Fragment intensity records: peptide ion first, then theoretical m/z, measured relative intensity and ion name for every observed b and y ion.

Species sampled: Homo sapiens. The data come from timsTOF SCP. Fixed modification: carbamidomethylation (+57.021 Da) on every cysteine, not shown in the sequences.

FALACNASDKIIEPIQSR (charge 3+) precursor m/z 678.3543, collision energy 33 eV
[1083.6521, 14] [y9]
[955.5571, 22] [y8]
[950.4036, 12] [b9]
[943.4937, 20] [y17²⁺]
[929.9720, 17] [b17²⁺]
[907.9751, 25] [y16²⁺]
[886.4560, 16] [b16²⁺]
[851.4330, 45] [y15²⁺]
[842.4730, 31] [y7]
[835.3767, 21] [b8]
[815.9145, 34] [y14²⁺]
[748.3447, 22] [b7]
[735.8992, 31] [y13²⁺]
[729.3890, 69] [y6]
[678.8777, 40] [y12²⁺]
[677.3076, 22] [b6]
[643.3591, 51] [y11²⁺]
[600.3464, 100] [y5]
[596.2950, 20] [b11²⁺]
[503.2936, 51] [y4]
[403.2340, 31] [b4]
[390.2096, 38] [y3]
[332.1969, 43] [b3]
[300.6768, 31] [y5²⁺]
[262.1510, 19] [y2]
[219.1128, 31] [b2]

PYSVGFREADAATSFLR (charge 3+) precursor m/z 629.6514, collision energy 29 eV
[1007.4945, 18] [b9]
[951.4894, 35] [y9]
[895.4470, 37] [y16²⁺]
[880.4523, 42] [y8]
[813.9153, 52] [y15²⁺]
[770.3994, 44] [y14²⁺]
[765.4254, 51] [y7]
[720.8651, 72] [y13²⁺]
[694.3882, 38] [y6]
[692.3544, 100] [y12²⁺]
[651.3137, 39] [b6]
[632.8015, 44] [b12²⁺]
[623.3511, 49] [y5]
[618.8202, 46] [y11²⁺]
[597.2829, 77] [b11²⁺]
[561.7643, 42] [b10²⁺]
[522.3035, 44] [y4]
[504.2509, 59] [b9²⁺]
[447.2238, 15] [b4]
[348.1554, 39] [b3]
[261.1234, 65] [b2]

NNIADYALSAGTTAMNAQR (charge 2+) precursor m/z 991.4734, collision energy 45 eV
[1107.5211, 68] [y11]
[949.4520, 45] [y9]
[892.4305, 33] [y8]
[875.4258, 87] [b8]
[791.3829, 12] [y7]
[762.3417, 12] [b7]
[691.3046, 77] [b6]
[619.2980, 52] [y5]
[528.2413, 100] [b5]
[488.2576, 73] [y4]
[413.2143, 77] [b4]
[374.2146, 12] [y3]
[342.1772, 69] [b3]
[229.0931, 79] [b2]